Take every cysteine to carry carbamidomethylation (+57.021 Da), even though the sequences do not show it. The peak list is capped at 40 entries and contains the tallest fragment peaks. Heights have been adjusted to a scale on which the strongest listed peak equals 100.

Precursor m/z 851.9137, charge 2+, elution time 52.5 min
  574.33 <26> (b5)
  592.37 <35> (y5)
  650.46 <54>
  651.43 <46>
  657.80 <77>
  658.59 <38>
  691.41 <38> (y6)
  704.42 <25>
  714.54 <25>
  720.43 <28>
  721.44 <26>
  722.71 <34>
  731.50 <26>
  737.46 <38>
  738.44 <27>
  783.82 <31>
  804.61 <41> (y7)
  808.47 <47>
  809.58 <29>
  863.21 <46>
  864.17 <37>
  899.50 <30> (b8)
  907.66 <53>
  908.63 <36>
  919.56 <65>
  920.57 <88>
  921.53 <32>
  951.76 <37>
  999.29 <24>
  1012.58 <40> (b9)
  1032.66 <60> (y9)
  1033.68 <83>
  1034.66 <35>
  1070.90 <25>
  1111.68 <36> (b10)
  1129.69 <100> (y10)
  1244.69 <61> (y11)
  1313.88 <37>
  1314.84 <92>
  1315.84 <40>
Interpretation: (pyro)-QFSIDPDLLVDSENK
Confidence: secure, 99%
Mods: cyclisation to pyroglutamate on the N-terminus
Formula: C75H115N17O28
Monoisotopic mass: 1701.8097 Da
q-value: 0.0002

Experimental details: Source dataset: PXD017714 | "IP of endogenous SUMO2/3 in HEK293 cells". Origin (species): Homo sapiens. Recorded for this sample: strain: HEK293 Flp-In T-REx; material: cells; genotype: tetracycline-inducible BirA*-glucocorticoid receptor (wild type GR); treatment: vehicle (ethanol); time: 2 h; temperature: heat shock 43 °C; extract: SUMO2/3 immunoprecipitation. Protease for the digest: trypsin. The spectra come from LTQ Orbitrap Elite, and fragmentation was by CID. MS2 resolution: low (0.5 m/z tolerance).